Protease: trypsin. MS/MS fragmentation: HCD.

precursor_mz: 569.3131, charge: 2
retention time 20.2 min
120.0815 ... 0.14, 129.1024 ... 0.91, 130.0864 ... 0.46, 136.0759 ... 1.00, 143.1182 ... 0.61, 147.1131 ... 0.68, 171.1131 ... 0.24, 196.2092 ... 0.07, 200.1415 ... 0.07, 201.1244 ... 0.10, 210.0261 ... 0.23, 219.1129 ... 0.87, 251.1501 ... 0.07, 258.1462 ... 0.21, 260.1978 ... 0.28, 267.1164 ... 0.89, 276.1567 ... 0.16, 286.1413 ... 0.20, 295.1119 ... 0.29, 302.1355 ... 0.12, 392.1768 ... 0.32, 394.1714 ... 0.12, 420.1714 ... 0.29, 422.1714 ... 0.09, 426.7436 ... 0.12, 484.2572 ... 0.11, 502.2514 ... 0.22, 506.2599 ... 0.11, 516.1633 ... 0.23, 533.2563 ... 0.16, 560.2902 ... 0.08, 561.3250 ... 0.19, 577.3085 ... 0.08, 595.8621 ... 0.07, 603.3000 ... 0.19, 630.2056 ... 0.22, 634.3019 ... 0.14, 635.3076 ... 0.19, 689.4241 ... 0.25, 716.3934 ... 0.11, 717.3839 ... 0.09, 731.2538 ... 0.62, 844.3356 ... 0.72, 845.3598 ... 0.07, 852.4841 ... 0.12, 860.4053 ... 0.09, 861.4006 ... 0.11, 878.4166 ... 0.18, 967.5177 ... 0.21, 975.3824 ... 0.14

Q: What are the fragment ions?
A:
  147.1131 y(1) +K
  260.1978 y(2) +I
  561.3250 y(5) +TAE
  689.4241 y(6) +K
  852.4841 y(7) +Y
  426.7436 y(7)^2
  967.5177 y(8) +D
  484.2572 y(8)^2
  171.1131 b(2) +GL
  286.1413 b(3) +D
  577.3085 b(5) +YK
  878.4166 b(8) +TAE
  129.1024 y(1)-H2O
  130.0864 y(1)-NH3
  860.4053 b(8)-H2O
  861.4006 b(8)-NH3
  143.1182 a(2)
  258.1462 a(3)
  302.1355 int(TAE)
  136.0759 Imm-Y

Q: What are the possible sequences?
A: GLDYKTAEIK
Confidence: secure, 99%

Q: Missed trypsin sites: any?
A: 1 (after K5).

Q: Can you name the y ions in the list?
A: y1, y2, y5, y6, y7 and y8.